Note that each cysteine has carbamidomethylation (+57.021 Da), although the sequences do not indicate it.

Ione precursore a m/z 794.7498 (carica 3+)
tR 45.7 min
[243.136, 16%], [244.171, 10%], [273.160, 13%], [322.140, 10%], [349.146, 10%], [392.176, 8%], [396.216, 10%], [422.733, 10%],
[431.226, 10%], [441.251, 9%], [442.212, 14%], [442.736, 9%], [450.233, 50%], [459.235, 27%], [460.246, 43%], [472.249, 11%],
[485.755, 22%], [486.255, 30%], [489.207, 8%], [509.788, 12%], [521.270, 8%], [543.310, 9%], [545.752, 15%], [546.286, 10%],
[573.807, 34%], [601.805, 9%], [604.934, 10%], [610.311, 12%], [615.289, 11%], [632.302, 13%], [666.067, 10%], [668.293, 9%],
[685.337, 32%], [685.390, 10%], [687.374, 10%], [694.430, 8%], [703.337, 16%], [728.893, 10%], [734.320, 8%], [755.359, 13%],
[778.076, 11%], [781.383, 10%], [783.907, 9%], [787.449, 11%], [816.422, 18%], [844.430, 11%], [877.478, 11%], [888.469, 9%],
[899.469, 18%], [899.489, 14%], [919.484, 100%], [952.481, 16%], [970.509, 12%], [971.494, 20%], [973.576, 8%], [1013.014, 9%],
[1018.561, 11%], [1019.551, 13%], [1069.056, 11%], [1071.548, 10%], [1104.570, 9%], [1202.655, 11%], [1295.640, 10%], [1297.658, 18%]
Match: MNTITAAITAVGGYVPDFVLSNK
Confidence in the match: good
Modifications: none; Theoretical neutral mass: 2381.2301 Da; Mass error: -1.1 ppm; Explained intensity: 36%
What each peak is:
y8: 919.484
y8(2+): 460.246
y9: 1018.561
y9(2+): 509.788
y12: 1295.640
y15(2+): 783.907
y21(2+): 1069.056
b6: 632.302
b7: 703.337
b8: 816.422
y5-NH3: 543.310
b4-H2O: 442.212
b7-H2O: 685.337
b9-H2O: 899.469
b10-H2O: 970.509
b10-NH3: 971.494

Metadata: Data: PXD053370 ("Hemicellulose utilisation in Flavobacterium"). The sample was prepared from Flavobacterium sp. F52. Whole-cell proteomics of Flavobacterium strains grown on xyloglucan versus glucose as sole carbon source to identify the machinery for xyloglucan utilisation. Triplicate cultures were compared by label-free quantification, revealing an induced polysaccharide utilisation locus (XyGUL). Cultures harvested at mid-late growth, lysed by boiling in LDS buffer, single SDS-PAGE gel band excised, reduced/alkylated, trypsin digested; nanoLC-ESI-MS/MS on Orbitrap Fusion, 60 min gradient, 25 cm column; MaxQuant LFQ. Sample details: material: whole cells; medium: minimal A medium with glucose. Protein cleavage by trypsin. The measurements were made on Orbitrap Fusion.